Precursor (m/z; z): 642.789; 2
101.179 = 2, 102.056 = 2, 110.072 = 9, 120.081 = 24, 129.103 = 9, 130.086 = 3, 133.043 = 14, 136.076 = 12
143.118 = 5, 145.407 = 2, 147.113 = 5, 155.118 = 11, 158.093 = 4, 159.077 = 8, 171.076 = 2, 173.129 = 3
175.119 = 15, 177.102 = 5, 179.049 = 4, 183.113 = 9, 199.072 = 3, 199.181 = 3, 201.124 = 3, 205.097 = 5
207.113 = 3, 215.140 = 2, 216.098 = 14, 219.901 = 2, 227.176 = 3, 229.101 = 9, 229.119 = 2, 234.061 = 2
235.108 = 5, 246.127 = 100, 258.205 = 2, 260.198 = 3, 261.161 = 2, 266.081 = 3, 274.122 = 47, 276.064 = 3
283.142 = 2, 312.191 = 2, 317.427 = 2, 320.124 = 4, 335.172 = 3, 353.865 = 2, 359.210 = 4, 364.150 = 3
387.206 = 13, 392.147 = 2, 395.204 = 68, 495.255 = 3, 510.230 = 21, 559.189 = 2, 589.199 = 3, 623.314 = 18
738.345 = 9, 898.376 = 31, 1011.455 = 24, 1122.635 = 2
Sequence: C[Carbamidomethyl]LIC[Carbamidomethyl]DIDGYR, near certain
Modified residues: carbamidomethylation on C1 and carbamidomethylation on C4 | Molecular formula: C53H85N15O18S2 | Share of listed intensity explained: 67% | Backbone bonds with an ion: 7 of 9 | Precursor neutral mass: 1283.563 Da | Peptide ends: one end was not made by the enzyme | Residues whose order the peaks leave open: C1-L2, G8-Y9
Peak assignments: 246.127 = a2, 395.204 = y3, 274.122 = b2, 898.376 = y7, 1011.455 = y8, 510.230 = y4, 623.314 = y5, 175.119 = y1, 133.043 = a1, 387.206 = b3, 136.076 = imm Y, 738.345 = y6, 158.093 = y1-NH3, 359.210 = a3, 199.181 = internal LI-CO, 201.124 = internal DI-CO, 276.064 = internal C[Carbamidomethyl]D, 227.176 = internal LI, 229.119 = internal DI

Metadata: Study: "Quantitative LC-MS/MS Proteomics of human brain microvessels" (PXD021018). The analysed material came from Homo sapiens. Sample details: material: brain microvessels; extract: tryptic peptides (FASP). The protein sample was treated with trypsin for digestion. Acquisition: HCD on Q Exactive HF.